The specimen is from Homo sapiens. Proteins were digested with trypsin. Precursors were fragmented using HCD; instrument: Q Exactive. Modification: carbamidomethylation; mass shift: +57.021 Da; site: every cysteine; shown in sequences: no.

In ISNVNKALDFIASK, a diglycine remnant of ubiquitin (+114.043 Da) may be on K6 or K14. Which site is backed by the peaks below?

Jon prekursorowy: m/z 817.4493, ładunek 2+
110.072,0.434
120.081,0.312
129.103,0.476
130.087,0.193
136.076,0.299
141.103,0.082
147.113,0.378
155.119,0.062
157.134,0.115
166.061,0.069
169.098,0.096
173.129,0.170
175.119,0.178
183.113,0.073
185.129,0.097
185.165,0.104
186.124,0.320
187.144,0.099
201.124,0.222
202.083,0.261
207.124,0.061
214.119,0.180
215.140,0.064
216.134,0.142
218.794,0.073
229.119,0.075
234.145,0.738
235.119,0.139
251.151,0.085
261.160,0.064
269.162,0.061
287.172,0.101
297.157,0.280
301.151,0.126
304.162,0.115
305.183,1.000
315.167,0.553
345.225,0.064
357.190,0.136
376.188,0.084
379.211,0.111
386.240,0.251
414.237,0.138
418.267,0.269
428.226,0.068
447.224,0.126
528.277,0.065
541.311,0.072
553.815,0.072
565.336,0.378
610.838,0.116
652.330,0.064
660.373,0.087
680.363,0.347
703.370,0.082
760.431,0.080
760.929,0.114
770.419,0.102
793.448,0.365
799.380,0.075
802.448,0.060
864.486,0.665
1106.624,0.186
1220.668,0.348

The peptide is ISNVNK[+114.0429]ALDFIASK, with the modification on K6. Placement on K6 fits y2 at 234.145, y3 at 305.183 and y8 at 864.486; placement on K14 does not.

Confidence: very strong
Ion assignments:
120.081	immonium F
129.103	y1-18
130.087	y1-17
147.113	y1
157.134	internal AL-28
173.129	a2
183.113	b2-18
185.129	internal AL
186.124	internal NV-28
201.124	b2
202.083	internal SN
214.119	internal NV
216.134	y2-18
229.119	internal LD
234.145	y2
261.160	internal FI
287.172	a3
297.157	b3-18
301.151	internal SNV
305.183	y3
315.167	b3
357.190	internal NK[+114.0429]
376.188	internal LDF
386.240	a4
414.237	b4
418.267	y4
428.226	internal NK[+114.0429]A
447.224	internal ALDF
528.277	b5
541.311	internal NK[+114.0429]AL
553.815	y9^2
565.336	y5
610.838	y10^2
660.373	y11^2
680.363	y6
770.419	b6
793.448	y7
864.486	y8
1106.624	y9
1220.668	y10